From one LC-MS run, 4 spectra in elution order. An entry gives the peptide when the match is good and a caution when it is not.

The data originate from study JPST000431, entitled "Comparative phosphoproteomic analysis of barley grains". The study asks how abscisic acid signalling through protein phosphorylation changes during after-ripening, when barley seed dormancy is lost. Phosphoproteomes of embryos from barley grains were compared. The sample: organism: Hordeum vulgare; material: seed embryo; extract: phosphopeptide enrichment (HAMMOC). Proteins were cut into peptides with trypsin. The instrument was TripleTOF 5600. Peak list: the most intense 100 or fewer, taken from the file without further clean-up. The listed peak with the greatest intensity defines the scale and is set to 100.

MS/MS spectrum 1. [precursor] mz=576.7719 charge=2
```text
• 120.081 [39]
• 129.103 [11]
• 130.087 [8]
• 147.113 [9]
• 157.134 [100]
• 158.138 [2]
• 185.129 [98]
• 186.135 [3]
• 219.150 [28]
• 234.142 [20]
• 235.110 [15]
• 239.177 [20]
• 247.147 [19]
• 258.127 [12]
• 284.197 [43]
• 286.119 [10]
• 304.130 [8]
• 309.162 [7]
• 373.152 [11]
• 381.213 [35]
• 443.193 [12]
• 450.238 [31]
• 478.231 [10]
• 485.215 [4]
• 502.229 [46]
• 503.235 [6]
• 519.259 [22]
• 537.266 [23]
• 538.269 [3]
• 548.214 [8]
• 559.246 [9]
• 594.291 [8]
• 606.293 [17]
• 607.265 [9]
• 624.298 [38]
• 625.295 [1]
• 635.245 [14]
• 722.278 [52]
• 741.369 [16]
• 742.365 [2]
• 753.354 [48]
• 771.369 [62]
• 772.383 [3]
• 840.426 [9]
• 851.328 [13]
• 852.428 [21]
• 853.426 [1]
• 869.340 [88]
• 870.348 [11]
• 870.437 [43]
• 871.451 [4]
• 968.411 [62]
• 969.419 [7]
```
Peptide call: ALVFSSS[Phospho]FSK (probable, 90%); alternatively ALVFSSSFS[Phospho]K (outside chance, 5%)
The fragments leave the site open.
Chemical formula: C50H78N11O18P; Monoisotopic mass: 1151.5264 Da; Precursor error: +2.5 ppm; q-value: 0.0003
Peak identities (best match): 147.11 [y1]; 234.14 [y2]; 381.21 [y3]; 548.21 [y4]; 635.25 [y5]; 722.28 [y6]; 869.34 [y7]; 968.41 [y8]; 185.13 [b2]; 284.20 [b3]; 129.10 [y1-18]; 130.09 [y1-17]; 450.24 [y4-98]; 537.27 [y5-98]; 624.30 [y6-98]; 771.37 [y7-98]; 851.33 [y7-18]; 870.44 [y8-98]; 157.13 [a2]; 235.11 [int FS]; 120.08 [imm. F]; 158.14 [a2 isotope]; 538.27 [y5-98 isotope]; 870.35 [y7 isotope]; 969.42 [y8 isotope]

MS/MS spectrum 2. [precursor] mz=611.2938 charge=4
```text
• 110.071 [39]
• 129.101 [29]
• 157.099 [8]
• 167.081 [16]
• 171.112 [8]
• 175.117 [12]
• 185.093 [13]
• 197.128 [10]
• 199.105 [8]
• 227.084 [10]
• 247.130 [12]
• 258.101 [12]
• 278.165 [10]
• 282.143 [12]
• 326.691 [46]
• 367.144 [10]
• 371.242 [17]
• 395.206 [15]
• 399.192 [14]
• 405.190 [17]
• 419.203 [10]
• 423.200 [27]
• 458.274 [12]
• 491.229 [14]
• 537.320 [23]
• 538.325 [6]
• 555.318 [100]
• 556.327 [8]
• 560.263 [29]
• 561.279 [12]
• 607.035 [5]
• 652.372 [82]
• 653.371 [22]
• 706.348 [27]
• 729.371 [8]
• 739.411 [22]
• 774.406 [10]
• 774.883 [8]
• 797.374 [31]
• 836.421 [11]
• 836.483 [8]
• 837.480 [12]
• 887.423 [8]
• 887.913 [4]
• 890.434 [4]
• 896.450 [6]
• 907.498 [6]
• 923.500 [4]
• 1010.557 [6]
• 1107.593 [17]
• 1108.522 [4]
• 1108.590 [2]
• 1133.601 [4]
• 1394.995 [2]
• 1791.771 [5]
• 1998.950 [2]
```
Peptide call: [Acetyl]-AATHHPAS[Phospho]PTGGKPSSPSPPSPVR (secure, 98%)
Chemical formula: C102H161N32O36P; Monoisotopic mass: 2441.1489 Da; Precursor error: -1.1 ppm; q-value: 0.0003
Peak identities: 175.12 [y1]; 371.24 [y3]; 458.27 [y4]; 555.32 [y5]; 278.17 [y5(2+)]; 652.37 [y6]; 326.69 [y6(2+)]; 739.41 [y7]; 923.50 [y9]; 1107.59 [y11]; 774.41 [y16(2+)]; 185.09 [b2]; 423.20 [b4]; 560.26 [b5]; 537.32 [y5-18]; 167.08 [b2-18]; 405.19 [b4-18]; 797.37 [b8-98]; 399.19 [b8-98(2+)]; 157.10 [a2]; 395.21 [a4]; 607.04 [precursor-17(4+)]; 197.13 [int PV]; 282.14 [int PSP]; 110.07 [imm. H]; 538.33 [y5-18 isotope]; 653.37 [y6 isotope]; 1108.59 [y11 isotope]

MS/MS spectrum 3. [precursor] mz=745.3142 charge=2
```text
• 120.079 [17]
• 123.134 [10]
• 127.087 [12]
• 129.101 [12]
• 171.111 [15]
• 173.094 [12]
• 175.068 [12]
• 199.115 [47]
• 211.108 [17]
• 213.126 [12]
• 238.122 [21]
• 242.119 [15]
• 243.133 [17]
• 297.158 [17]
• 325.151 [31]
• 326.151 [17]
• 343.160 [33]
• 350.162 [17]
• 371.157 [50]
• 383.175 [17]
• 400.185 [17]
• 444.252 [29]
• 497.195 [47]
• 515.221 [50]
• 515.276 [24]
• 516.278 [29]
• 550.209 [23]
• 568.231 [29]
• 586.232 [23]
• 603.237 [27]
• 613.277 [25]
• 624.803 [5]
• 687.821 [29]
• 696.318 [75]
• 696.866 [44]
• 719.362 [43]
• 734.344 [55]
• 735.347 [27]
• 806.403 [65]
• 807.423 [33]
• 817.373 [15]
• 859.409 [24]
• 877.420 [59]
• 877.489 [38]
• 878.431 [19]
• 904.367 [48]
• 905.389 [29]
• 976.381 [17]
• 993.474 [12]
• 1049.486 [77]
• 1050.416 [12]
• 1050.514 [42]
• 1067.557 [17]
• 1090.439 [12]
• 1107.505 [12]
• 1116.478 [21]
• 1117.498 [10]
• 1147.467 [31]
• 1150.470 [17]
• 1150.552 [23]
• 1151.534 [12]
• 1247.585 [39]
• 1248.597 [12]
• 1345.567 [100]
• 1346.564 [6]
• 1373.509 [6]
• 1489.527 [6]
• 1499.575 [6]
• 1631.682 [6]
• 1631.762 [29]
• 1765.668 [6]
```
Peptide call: SGPTGDASGFAS[Phospho]VEK (secure, 99%)
Chemical formula: C59H93N16O27P; Monoisotopic mass: 1488.6134 Da; Precursor error: +0.3 ppm
Peak identities: 904.37 [y8]; 1090.44 [y10]; 1147.47 [y11]; 1345.57 [y13]; 343.16 [b4]; 400.19 [b5]; 129.10 [y1-18]; 444.25 [y4-98]; 515.28 [y5-98]; 719.36 [y7-98]; 806.40 [y8-98]; 1049.49 [y11-98]; 1150.55 [y12-98]; 1247.59 [y13-98]; 325.15 [b4-18]; 497.20 [b6-18]; 568.23 [b7-18]; 1116.48 [b13-98]; 696.32 [precursor-98(2+)]; 371.16 [int PTGD]; 120.08 [imm. F]; 1248.60 [y13-98 isotope]; 1346.56 [y13 isotope]

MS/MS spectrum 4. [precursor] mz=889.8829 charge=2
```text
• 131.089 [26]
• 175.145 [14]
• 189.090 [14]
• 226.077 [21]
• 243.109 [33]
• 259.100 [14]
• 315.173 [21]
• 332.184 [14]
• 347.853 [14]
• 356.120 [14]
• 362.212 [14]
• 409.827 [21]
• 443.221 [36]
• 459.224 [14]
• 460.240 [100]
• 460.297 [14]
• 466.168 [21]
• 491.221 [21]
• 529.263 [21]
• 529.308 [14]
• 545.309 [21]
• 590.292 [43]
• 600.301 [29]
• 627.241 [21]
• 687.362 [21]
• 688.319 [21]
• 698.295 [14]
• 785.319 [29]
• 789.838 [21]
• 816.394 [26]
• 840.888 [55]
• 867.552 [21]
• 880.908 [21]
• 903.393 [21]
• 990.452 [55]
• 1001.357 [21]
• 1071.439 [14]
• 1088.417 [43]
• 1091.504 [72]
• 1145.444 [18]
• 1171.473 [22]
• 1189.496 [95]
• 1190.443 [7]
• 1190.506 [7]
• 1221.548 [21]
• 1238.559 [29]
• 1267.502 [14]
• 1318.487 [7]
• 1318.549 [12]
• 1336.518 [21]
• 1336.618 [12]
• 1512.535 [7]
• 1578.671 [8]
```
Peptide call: SLNQFTSSESASPS[Phospho]TR (favoured, 65%); alternatively SLNQFTSSESASPST[Phospho]R (outside chance, 20%); alternatively SLNQFTSSESAS[Phospho]PSTR (outside chance, 10%)
The fragments leave the site open.
Peak identities (best match): 627.24 [y5]; 698.30 [y6]; 785.32 [y7]; 1088.42 [y10]; 1189.50 [y11]; 1336.52 [y12]; 1578.67 [y14]; 789.84 [y14(2+)]; 443.22 [b4]; 590.29 [b5]; 1336.62 [b13]; 529.26 [y5-98]; 600.30 [y6-98]; 816.39 [y8-98]; 990.45 [y10-98]; 1091.50 [y11-98]; 1171.47 [y11-18]; 1238.56 [y12-98]; 1318.55 [y12-18]; 1221.55 [b12-18]; 840.89 [precursor-98(2+)]; 243.11 [int NQ]; 491.22 [int NQFT]; 1190.51 [y11 isotope]